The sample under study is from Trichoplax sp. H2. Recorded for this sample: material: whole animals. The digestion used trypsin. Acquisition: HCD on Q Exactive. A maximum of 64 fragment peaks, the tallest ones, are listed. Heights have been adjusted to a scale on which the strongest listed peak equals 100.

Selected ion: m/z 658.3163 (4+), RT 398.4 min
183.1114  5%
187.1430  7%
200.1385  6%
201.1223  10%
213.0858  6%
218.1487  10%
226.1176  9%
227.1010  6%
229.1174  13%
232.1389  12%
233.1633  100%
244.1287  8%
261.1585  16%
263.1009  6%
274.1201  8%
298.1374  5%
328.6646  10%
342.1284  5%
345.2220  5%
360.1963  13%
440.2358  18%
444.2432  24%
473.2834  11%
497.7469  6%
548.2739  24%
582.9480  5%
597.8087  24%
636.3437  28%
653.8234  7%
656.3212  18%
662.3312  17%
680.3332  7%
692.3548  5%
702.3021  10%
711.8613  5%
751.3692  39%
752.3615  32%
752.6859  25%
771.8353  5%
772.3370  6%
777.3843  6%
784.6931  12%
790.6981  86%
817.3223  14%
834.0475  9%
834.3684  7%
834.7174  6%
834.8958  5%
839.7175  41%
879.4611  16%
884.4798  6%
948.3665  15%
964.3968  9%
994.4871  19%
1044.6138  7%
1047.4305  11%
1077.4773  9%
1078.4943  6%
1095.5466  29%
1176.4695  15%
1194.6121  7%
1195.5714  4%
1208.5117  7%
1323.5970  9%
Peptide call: LFDTDRVDDMVEVTDKDYLQGR
Certainty: 0.99
PTMs: none
Theoretical neutral mass: 2629.2330 Da
Precursor error: +1.2 ppm
Cleavages seen: 17 of 21
Source protein: JmjC domain-containing protein (TRIADDRAFT_57484, B3RZK0)
Position in protein: 489-510
Neutral mass: 2629.236 Da
Peak annotations:
  233.1633 a2
  790.6981 y20³⁺
  839.7175 y21³⁺
  751.3692 y6
  752.3615 y19³⁺
  1095.5466 y9
  636.3437 y5
  444.2432 int(VTDK)
  548.2739 y9²⁺
  597.8087 y10²⁺
  994.4871 y8
  440.2358 y7²⁺
  662.3312 y11²⁺
  879.4611 y7
  261.1585 b2
  229.1174 int(VE)
  360.1963 y3
  232.1389 y2
  473.2834 y4
  201.1223 int(VT)
  1077.4773 b9
  244.1287 int(DK)
  653.8234 precursor-H2O⁴⁺
  1194.6121 y10
  680.3332 y17³⁺
  1208.5117 b10
  777.3843 y13²⁺
  263.1009 int(FD)
  497.7469 y8²⁺
  183.1114 int(VT-H2O)
  711.8613 y12²⁺
  834.8958 y14²⁺